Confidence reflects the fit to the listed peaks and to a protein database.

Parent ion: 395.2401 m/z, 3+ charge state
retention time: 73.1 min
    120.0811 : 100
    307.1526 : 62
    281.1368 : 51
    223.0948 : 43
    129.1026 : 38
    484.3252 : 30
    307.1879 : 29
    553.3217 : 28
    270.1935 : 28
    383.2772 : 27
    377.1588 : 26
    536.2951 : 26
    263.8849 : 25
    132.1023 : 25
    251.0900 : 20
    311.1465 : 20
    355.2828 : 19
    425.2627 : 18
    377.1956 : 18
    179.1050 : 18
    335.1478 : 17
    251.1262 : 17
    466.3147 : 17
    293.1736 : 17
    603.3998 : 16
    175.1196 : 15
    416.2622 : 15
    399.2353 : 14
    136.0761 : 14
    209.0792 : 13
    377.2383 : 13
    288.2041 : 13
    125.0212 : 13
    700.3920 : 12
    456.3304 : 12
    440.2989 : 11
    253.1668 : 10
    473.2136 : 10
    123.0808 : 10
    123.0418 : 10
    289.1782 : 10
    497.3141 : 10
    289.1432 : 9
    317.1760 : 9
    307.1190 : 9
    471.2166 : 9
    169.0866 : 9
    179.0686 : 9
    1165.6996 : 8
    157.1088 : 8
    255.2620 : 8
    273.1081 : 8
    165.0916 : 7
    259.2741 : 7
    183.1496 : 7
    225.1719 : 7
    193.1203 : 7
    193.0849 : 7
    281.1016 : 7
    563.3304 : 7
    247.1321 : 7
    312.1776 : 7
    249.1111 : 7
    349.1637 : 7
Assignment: RLITFQLRH
Estimated probability: 99%
Modified residues: none
Monoisotopic mass: 1182.6986 Da
Precursor mass error: -0.1 ppm
Matched intensity: 30%
Bond coverage: 6 of 8
Protein: E3 ubiquitin-protein ligase TRIM33 (TRIM33, Q9UPN9)
Precursor neutral mass: 1182.698 Da
Peak labels: 312.1776 y2; 425.2627 y3; 553.3217 y4; 700.3920 y5; 270.1935 b2; 383.2772 b3; 484.3252 b4; 536.2951 y4-NH3; 253.1668 b2-NH3; 466.3147 b4-H2O; 355.2828 a3; 456.3304 a4; 120.0811 imm(F)

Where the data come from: Species: Homo sapiens. Conditions of this sample: material: lung tumor tissue; clinical group: non-small cell lung carcinoma; extract: MHC class I immunoprecipitation (W6/32), eluted peptides. No digest: the peptides were measured without adding a protease. Measurements were performed with orbitrap as the instrument.